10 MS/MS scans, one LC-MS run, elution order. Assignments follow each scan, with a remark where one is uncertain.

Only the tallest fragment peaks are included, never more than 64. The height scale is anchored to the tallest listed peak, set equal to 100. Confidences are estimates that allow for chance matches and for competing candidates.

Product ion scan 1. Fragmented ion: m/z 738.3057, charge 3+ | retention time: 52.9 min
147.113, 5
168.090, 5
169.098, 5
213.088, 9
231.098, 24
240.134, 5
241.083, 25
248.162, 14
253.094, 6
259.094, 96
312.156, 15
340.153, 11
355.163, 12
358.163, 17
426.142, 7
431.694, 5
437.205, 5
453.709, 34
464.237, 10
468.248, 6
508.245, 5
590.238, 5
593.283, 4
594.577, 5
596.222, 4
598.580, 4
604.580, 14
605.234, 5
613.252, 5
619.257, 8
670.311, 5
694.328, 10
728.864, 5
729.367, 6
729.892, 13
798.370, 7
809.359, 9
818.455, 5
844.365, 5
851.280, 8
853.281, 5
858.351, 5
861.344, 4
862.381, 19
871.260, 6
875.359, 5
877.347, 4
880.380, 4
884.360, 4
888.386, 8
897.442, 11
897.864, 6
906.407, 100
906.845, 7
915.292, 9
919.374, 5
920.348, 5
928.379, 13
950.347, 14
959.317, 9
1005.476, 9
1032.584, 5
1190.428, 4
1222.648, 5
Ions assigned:
  147.11 y1
  248.16 y2
  464.24 y4
  593.28 y5
  694.33 y6
  809.36 y7
  906.41 y8
  453.71 y8(2+)
  1005.48 y9
  928.38 y17(2+)
  619.26 y17(3+)
  259.09 b2
  358.16 b3
  919.37 y17-18(2+)
  241.08 b2-18
  340.15 b3-18
  437.21 b4-18
  508.25 b5-18
  1190.43 b11-18
  231.10 a2
  169.10 int PA
  213.09 int PD
  240.13 int PAA
  312.16 int VPD
Rank 1: EEVPAADLSDQVPDTESETK + an iron(III) ion in place of three protons (+52.911 Da) (site open)
Confidence in the match: strong
Organism: Bos taurus | Precursor neutral mass: 2211.895 Da

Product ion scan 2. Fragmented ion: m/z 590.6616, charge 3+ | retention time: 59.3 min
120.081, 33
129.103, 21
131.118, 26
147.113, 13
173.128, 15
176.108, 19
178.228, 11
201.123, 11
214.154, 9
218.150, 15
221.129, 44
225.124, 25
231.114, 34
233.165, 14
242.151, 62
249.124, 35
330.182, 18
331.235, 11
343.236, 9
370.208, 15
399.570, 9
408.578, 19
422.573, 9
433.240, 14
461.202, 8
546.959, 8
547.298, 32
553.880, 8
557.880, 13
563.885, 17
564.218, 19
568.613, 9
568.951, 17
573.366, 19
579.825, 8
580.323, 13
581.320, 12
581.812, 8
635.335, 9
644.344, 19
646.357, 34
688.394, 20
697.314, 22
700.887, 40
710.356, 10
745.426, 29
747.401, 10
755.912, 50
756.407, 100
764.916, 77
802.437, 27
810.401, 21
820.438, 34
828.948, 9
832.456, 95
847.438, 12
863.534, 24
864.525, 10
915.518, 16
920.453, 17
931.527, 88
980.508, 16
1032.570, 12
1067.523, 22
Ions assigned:
  147.11 y1
  218.15 y2
  331.24 y3
  573.37 y5
  688.39 y6
  802.44 y7
  915.52 y8
  579.83 y10(2+)
  644.34 y11(2+)
  700.89 y12(2+)
  764.92 y13(2+)
  828.95 y14(2+)
  242.15 b2
  370.21 b3
  129.10 y1-18
  201.12 y2-17
  635.34 y11-18(2+)
  755.91 y13-18(2+)
  756.41 y13-17(2+)
  820.44 y14-17(2+)
  225.12 b2-17
  214.15 a2
Rank 1: LQQLEDKLNN(+0.98)ELLAK
Confidence in the match: strong
Mods: deamidation on N10 | Organism: Bos taurus | Precursor neutral mass: 1768.963 Da | Order not shown by the fragments: D6-K7, E11-L12

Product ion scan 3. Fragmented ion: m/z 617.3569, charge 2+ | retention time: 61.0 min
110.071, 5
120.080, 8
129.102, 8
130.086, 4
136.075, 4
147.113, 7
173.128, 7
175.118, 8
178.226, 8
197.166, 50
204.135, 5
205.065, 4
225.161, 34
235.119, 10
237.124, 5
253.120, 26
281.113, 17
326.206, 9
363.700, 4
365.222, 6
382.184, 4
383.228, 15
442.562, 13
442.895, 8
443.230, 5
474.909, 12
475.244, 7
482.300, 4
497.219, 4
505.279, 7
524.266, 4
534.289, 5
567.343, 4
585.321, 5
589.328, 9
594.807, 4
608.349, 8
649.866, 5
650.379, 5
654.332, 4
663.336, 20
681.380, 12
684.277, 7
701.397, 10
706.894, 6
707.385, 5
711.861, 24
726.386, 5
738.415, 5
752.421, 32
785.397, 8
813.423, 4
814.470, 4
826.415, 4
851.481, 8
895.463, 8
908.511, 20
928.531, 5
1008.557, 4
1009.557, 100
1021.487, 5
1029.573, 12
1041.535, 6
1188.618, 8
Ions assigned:
  175.12 y1
  567.34 y5
  681.38 y6
  752.42 y7
  851.48 y8
  908.51 y9
  1009.56 y10
  505.28 y10(2+)
  225.16 b2
  326.21 b3
  383.23 b4
  482.30 b5
  738.42 b8
  365.22 b4-18
  197.17 a2
  608.35 prec-18(2+)
  110.07 immonium H
Rank 1: (+26.02)-VVTGVANALAHR
Confidence in the match: moderate
Precursor neutral mass: 1232.699 Da

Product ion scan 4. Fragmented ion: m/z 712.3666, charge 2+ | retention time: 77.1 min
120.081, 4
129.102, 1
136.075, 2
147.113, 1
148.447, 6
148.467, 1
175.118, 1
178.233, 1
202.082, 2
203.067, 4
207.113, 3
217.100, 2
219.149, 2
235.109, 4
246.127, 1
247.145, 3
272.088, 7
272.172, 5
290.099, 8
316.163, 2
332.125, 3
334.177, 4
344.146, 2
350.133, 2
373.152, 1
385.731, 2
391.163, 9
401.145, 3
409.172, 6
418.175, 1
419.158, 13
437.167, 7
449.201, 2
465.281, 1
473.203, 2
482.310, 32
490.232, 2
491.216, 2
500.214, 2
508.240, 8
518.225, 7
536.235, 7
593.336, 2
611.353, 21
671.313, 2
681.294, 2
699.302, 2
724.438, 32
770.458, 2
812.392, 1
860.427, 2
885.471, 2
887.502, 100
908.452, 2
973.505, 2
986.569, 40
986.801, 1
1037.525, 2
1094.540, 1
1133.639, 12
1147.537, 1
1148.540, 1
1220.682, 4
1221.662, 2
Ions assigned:
  175.12 y1
  986.57 y8
  1133.64 y9
  1220.68 y10
  203.07 b2
  290.10 b3
  437.17 b4
  272.09 b3-18
  419.16 b4-18
  409.17 a4
  120.08 immonium F
Rank 1: DSSFQSRQVGRR with an M+1 precursor
Confidence in the match: weak
Precursor neutral mass: 1422.719 Da (M+1 peak)

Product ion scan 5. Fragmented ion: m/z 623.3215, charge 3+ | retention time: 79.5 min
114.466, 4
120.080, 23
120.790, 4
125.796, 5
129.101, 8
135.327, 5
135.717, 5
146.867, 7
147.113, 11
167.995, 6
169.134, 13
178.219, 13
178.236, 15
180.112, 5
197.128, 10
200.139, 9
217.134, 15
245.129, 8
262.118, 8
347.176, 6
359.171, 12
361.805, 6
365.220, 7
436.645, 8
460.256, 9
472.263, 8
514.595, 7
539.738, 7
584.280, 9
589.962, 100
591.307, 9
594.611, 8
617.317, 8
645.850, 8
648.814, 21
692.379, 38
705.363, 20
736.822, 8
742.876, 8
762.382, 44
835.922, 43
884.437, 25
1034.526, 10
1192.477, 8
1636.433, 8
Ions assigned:
  147.11 y1
  692.38 y5
  460.26 y7(2+)
  1034.53 y8
  591.31 y9(2+)
  648.81 y10(2+)
  705.36 y11(2+)
  762.38 y12(2+)
  835.92 y13(2+)
  884.44 y14(2+)
  589.96 y14(3+)
  197.13 b2
  129.10 y1-18
  169.13 a2
  617.32 prec-17(3+)
  217.13 int PF-28
  245.13 int PF
  262.12 int FN
  359.17 int PFN
  120.08 immonium F
Rank 1: VPFNIDFDNLPRYEK with an M+1 precursor
Confidence in the match: very strong
Mods: none | Organism: Mus musculus | Precursor neutral mass: 1866.943 Da (M+1 peak) | Order not shown by the fragments: N9-L10, P11-E14

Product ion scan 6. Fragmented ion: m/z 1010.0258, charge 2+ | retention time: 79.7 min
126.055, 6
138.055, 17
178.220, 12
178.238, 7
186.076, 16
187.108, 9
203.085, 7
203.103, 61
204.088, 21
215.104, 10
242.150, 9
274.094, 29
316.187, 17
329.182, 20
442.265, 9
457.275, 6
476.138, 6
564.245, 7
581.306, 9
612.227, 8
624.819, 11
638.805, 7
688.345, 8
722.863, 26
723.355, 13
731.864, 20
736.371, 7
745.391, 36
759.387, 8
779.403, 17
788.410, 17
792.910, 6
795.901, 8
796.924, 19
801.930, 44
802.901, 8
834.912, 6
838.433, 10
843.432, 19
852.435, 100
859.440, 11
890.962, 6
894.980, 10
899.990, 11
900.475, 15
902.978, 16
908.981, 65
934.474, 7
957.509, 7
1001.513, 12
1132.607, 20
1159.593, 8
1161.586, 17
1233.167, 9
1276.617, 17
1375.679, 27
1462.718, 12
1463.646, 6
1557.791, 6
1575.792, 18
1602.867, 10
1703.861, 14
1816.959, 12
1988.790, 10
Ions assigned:
  203.10 y2
  316.19 y3
  796.92 y14(2+)
  902.98 y16(2+)
  215.10 b2
  564.25 b5
  934.47 b8
  1161.59 b10
  581.31 b10(2+)
  1276.62 b11
  638.81 b11(2+)
  1375.68 b12
  688.35 b12(2+)
  1462.72 b13
  731.86 b13(2+)
  1575.79 b14
  788.41 b14(2+)
  1703.86 b15
  852.44 b15(2+)
  1816.96 b16
  908.98 b16(2+)
  957.51 b17(2+)
  722.86 b13-18(2+)
  723.36 b13-17(2+)
  1557.79 b14-18
  779.40 b14-18(2+)
  843.43 b15-18(2+)
  900.48 b16-17(2+)
  187.11 a2
  1001.51 prec-17(2+)
  242.15 int IQ
  329.18 int SIQ
  442.27 int SIQL
Rank 1: DVPDHKELNLDVSIQLPS
Confidence in the match: very strong
Mods: none | Organism: Bos taurus | Precursor neutral mass: 2018.037 Da | Peptide ends: one end was not made by the enzyme | Order not shown by the fragments: D1-V2, P3-D4, K6-L8, N9-L10

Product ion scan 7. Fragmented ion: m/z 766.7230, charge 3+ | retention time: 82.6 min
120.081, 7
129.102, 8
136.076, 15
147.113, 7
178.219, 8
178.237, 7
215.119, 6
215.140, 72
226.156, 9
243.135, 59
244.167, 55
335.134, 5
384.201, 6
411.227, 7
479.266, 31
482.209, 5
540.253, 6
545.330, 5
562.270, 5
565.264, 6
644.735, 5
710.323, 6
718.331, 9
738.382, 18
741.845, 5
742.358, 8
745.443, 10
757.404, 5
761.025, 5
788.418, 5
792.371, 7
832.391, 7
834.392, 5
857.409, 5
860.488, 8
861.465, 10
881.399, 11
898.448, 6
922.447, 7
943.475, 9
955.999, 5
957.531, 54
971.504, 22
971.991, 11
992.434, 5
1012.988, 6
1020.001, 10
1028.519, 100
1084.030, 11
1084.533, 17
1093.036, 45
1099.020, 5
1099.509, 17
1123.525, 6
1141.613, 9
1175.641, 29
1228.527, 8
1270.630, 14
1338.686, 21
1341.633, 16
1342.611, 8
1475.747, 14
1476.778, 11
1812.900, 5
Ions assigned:
  147.11 y1
  244.17 y2
  545.33 y5
  745.44 y7
  860.49 y8
  957.53 y9
  479.27 y9(2+)
  1175.64 y11
  1338.69 y12
  1475.75 y13
  738.38 y13(2+)
  861.47 y15(2+)
  971.50 y17(2+)
  1028.52 y18(2+)
  1093.04 y19(2+)
  243.14 b2
  1123.53 b9
  562.27 b9(2+)
  1341.63 b11
  129.10 y1-18
  226.16 y2-18
  1020.00 y18-17(2+)
  1084.03 y19-18(2+)
  1084.53 y19-17(2+)
  215.14 a2
  335.13 int NGY
  482.21 int NGYF
  120.08 immonium F
  136.08 immonium Y
Rank 1: IENGYFVHYFAPDSLSTIPK
Confidence in the match: very strong
Mods: none | Organism: Bos taurus | Precursor neutral mass: 2297.147 Da | Peptide ends: one end was not made by the enzyme | Order not shown by the fragments: G4-Y5, F6-V7, F10-A11, S14-L15, S16-I18

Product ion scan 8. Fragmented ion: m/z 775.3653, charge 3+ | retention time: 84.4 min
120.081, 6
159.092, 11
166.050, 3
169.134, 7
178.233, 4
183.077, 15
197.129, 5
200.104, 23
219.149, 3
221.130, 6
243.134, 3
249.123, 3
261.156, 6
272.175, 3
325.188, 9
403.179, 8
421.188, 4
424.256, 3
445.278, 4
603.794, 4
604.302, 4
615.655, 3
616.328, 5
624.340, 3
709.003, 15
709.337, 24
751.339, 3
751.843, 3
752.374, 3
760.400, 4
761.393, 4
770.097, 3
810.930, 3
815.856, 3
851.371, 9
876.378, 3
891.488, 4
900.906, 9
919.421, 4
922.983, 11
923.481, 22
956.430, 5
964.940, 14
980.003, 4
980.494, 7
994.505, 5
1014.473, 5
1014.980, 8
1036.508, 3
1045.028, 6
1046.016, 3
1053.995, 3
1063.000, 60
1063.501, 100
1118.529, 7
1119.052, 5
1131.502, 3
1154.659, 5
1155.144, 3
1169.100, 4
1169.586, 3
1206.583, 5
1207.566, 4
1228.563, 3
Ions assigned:
  261.16 y3
  445.28 y5
  760.40 y7
  994.51 y9
  1206.58 y11
  603.79 y11(2+)
  751.34 y14(2+)
  815.86 y15(2+)
  851.37 y16(2+)
  900.91 y17(2+)
  964.94 y18(2+)
  1014.47 y19(2+)
  1063.00 y20(2+)
  709.00 y20(3+)
  200.10 b2
  956.43 y18-17(2+)
  1054.00 y20-18(2+)
  183.08 b2-17
  325.19 int QPV
  403.18 int SFW-18
  421.19 int SFW
  424.26 int PVQV
  624.34 int PVQVAE
  120.08 immonium F
  159.09 immonium W
  709.34 y20(3+) 13C
  751.84 y14(2+) 13C
  1014.98 y19(2+) 13C
  1063.50 y20(2+) 13C
Rank 1: AQPVQVAEGSEPDSFWEALGGK + a sodium ion in place of a proton (+21.982 Da) (site open)
Confidence in the match: strong
Organism: Bos taurus | Precursor neutral mass: 2323.074 Da

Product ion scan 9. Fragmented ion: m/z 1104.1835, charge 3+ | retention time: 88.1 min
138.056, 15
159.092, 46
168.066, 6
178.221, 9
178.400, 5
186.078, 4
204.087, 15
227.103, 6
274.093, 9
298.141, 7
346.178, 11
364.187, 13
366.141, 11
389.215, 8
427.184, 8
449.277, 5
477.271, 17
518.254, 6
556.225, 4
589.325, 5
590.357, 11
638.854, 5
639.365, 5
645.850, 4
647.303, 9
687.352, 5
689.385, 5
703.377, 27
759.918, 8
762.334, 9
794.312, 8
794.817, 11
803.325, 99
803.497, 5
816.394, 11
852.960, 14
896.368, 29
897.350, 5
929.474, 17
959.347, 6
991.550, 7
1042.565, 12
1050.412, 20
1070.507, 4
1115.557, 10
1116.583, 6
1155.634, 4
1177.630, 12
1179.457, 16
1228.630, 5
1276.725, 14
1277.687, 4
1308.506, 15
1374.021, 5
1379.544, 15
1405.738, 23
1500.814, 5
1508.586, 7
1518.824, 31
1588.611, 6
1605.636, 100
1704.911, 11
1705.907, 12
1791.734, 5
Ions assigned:
  389.22 y3
  518.25 y4
  647.30 y5
  762.33 y6
  1050.41 y8
  1179.46 y9
  1308.51 y10
  1379.54 y11
  1508.59 y12
  1605.64 y13
  803.33 y13(2+)
  1791.73 y14
  896.37 y14(2+)
  364.19 b3
  477.27 b4
  590.36 b5
  991.55 b9
  1177.63 b10
  589.33 b10(2+)
  638.85 b11(2+)
  1405.74 b12
  703.38 b12(2+)
  1518.82 b13
  759.92 b13(2+)
  1704.91 b14
  852.96 b14(2+)
  1588.61 y13-17
  794.31 y13-18(2+)
  794.82 y13-17(2+)
  346.18 b3-18
  1500.81 b13-18
  449.28 a4
  227.10 int PE
  298.14 int PEA
  427.18 int PEAE
  556.23 int PEAEE
  159.09 immonium W
  1705.91 b14 13C
Rank 1: ISYIIGKDTWVELWPEAEEC(+57.02)QDEENQK with an M+1 precursor
Confidence in the match: very strong
Mods: carbamidomethylation on C20 | Organism: Bos taurus | Precursor neutral mass: 3309.529 Da (M+1 peak) | Order not shown by the fragments: I1-Y3, G6-T9, C20-Q21, N25-K27

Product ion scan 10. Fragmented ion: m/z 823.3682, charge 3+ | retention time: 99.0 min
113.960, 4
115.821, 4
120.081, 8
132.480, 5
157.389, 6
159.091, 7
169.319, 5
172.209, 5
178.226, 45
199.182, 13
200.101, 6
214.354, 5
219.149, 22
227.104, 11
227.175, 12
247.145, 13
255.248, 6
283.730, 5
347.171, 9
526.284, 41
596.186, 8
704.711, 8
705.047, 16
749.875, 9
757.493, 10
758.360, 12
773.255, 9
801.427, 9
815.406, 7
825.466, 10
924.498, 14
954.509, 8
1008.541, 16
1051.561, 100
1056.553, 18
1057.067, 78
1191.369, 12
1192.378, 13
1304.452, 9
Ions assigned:
  825.47 y6
  954.51 y7
  1051.56 y8
  526.28 y8(2+)
  247.15 b2
  773.26 b6
  1191.37 b9
  1304.45 b10
  219.15 a2
  120.08 immonium F
  1192.38 b9 13C
Rank 1: VFIMDNC(+57.02)EELIPEYLNFIR and an iron(III) ion in place of three protons (+52.911 Da), position not fixed by the fragments
Confidence in the match: weak
Precursor neutral mass: 2467.083 Da

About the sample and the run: The sample was obtained from Mus musculus. Sample details: strain: MIN6; material: small extracellular vesicles from beta cells; treatment: pro-inflammatory cytokines. Proteins were digested with trypsin. Recorded with HCD fragmentation (instrument: Orbitrap Fusion Lumos).